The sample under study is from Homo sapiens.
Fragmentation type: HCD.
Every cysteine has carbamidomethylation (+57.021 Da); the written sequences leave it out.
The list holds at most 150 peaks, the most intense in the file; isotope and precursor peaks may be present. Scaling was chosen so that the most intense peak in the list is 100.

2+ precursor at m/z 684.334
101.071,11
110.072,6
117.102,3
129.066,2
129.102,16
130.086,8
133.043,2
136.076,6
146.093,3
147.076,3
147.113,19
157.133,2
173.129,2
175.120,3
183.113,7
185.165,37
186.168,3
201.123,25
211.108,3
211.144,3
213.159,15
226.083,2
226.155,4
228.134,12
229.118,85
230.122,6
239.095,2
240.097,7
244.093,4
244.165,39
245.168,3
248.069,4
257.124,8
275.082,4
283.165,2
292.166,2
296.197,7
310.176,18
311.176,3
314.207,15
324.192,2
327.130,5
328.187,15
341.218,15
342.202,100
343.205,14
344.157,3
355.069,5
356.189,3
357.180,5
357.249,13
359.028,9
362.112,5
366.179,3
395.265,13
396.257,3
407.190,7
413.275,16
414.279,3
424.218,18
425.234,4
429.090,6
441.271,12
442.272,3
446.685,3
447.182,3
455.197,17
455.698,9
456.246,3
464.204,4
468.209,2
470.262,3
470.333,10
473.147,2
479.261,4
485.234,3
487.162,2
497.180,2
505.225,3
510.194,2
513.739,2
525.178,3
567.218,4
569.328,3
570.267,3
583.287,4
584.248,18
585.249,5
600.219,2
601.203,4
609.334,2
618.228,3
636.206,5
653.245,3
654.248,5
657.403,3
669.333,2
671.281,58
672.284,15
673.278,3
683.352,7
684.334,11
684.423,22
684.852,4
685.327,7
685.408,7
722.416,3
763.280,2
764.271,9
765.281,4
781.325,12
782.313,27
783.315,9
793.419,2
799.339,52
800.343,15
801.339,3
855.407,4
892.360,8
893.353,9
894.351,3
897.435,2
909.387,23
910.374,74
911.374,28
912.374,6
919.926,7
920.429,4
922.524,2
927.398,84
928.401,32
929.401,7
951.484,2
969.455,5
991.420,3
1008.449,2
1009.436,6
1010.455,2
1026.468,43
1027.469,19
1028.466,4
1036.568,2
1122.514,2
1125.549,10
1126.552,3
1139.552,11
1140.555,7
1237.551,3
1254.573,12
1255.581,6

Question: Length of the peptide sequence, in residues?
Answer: Residue count: 11.

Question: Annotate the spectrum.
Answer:
147.11  y1
310.18  y2
424.22  y3
584.25  y4
671.28  y5
799.34  y6
927.40  y7
464.20  y7^2
1026.47  y8
513.74  y8^2
1139.55  y9
1254.57  y10
229.12  b2
342.20  b3
441.27  b4
569.33  b5
129.10  y1-H2O
130.09  y1-NH3
292.17  y2-H2O
407.19  y3-NH3
567.22  y4-NH3
654.25  y5-NH3
781.33  y6-H2O
782.31  y6-NH3
909.39  y7-H2O
910.37  y7-NH3
455.20  y7-H2O^2
1008.45  y8-H2O
1009.44  y8-NH3
505.23  y8-NH3^2
1122.51  y9-NH3
1237.55  y10-NH3
211.11  b2-H2O
324.19  b3-H2O
201.12  a2
314.21  a3
413.28  a4
684.33  p^2
185.17  internal LV-CO
213.16  internal LV
228.13  internal VQ
248.07  internal SC
257.12  internal QQ
275.08  internal CN
328.19  internal DLV
341.22  internal LVQ
344.16  internal QQS
362.11  internal SCN
456.25  internal DLVQ
525.18  internal SCNY
101.07  Q immonium
133.04  C(cam) immonium
136.08  Y immonium
186.17  internal LV-CO+i
230.12  b2+i
311.18  y2+i
343.21  b3+i
414.28  a4+i
442.27  b4+i
455.70  y7-H2O^2+i
585.25  y4+i
672.28  y5+i
783.32  y6-NH3+i
800.34  y6+i
911.37  y7-NH3+i
912.37  y7-NH3+2i
928.40  y7+i
929.40  y7+2i
1027.47  y8+i
1028.47  y8+2i
1140.56  y9+i
1255.58  y10+i

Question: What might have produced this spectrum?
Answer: LDLVQQSCNYK
Probability: 99%

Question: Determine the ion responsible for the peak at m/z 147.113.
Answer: Ion y1 is the peak at m/z 147.113: the last residue (K), charge 1+.

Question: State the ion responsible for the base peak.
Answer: The ion b3 accounts for m/z 342.202: the first 3 residues (LDL), charge 1+.

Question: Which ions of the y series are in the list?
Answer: y1, y2, y3, y4, y5, y6, y7, y8, y9 and y10.

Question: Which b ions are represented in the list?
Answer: b2, b3, b4 and b5.